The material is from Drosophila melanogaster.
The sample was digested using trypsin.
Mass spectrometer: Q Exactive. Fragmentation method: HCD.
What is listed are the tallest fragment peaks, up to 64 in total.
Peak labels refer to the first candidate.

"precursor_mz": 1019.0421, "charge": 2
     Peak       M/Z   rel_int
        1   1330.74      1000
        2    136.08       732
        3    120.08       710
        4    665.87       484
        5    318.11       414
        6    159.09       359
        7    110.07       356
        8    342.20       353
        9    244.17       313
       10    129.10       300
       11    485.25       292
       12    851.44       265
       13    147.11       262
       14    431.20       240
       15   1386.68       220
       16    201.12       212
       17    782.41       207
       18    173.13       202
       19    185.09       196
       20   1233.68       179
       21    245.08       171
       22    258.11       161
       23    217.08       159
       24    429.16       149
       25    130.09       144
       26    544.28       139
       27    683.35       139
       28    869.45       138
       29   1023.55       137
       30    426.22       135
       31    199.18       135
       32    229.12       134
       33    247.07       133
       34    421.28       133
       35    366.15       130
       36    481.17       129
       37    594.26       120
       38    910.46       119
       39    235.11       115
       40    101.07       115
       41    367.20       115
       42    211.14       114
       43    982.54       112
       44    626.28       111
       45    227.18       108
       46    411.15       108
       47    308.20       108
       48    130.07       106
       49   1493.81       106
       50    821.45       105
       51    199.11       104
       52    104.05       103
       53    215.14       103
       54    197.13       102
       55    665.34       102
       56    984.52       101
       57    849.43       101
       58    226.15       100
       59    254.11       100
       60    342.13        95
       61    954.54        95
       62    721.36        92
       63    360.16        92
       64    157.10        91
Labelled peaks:
y13	1330.74
Imm-Y	136.08
y13²⁺	665.87
int(DMA)	318.11
b3	342.20
y1-H2O	129.10
y1	147.11
int(LDMA)	431.20
y8	782.41
y12	1233.68
y1-NH3	130.09
b5	544.28
y10	1023.55
a2	199.18
int(PPII)	421.28
int(MAY)	366.15
int(DMAY)	481.17
y9	910.46
Imm-Q	101.07
b2	227.18
int(PPI)	308.20
y14	1493.81
Imm-M	104.05
int(LDM)	360.16
Candidate: LLDMAYPPIIQSGGAYSLK (confidence 0.99)
Molecular formula: C94H149N21O27S
Calculated mass: 2036.0652 Da
Matched intensity: 47%
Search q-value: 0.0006
Taxon: Drosophila melanogaster
Order taken from the database: M4-A5, P8-I9, S12-L18